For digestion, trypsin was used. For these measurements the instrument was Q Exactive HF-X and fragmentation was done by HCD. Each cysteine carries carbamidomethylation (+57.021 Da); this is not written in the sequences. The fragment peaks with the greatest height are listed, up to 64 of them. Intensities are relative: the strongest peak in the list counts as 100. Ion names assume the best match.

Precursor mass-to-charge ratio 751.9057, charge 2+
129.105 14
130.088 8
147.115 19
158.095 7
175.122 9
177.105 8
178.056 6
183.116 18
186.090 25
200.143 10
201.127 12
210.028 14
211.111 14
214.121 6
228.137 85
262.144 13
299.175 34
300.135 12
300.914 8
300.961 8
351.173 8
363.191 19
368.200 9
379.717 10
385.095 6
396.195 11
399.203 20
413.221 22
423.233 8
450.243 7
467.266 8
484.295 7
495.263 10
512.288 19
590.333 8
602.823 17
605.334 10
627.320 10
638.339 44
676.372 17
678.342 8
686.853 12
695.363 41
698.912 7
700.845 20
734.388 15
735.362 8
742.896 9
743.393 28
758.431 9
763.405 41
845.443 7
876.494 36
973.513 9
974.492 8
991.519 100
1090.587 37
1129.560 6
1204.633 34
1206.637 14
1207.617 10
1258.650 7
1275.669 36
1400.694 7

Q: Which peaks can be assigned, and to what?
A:
ion	m/z
y1 +K	147.12
y2 +D	262.14
y3 +T	363.19
y5 +NK	605.33
y6 +A	676.37
y7 +S	763.41
y8 +L	876.49
y9 +D	991.52
y10 +V	1090.59
y11 +N	1204.63
y11++	602.82
y12 +A	1275.67
y12++	638.34
y13++ +N	695.36
b2 +IN	228.14
b3 +A	299.18
b4 +N	413.22
b5 +V	512.29
b6 +D	627.32
y1-H2O	129.11
y1-NH3	130.09
y9-H2O	973.51
y9-NH3	974.49
y12-NH3	1258.65
y13-NH3++	686.85
b2-NH3	211.11
b4-NH3	396.20
b5-NH3	495.26
a2	200.14
a5	484.30
parent-H2O++	742.90
parent-NH3++	743.39
NA-CO internal	158.10
LS-H2O internal	183.12
NA internal	186.09
LS internal	201.13
NV internal	214.12
NAN internal	300.14
NANV internal	399.20

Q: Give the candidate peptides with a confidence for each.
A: {"INANVDLSANKTDK": "99%"}

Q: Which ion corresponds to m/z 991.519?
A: The m/z 991.519 peak is y9, meaning the last 9 residues (DLSANKTDK), charge 1+.

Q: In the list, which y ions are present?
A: y1, y2, y3, y5, y6, y7, y8, y9, y10, y11, y12 and y13.

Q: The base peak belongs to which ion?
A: The ion y9 gives the peak at m/z 991.519; it corresponds to the last 9 residues (DLSANKTDK), charge 1+.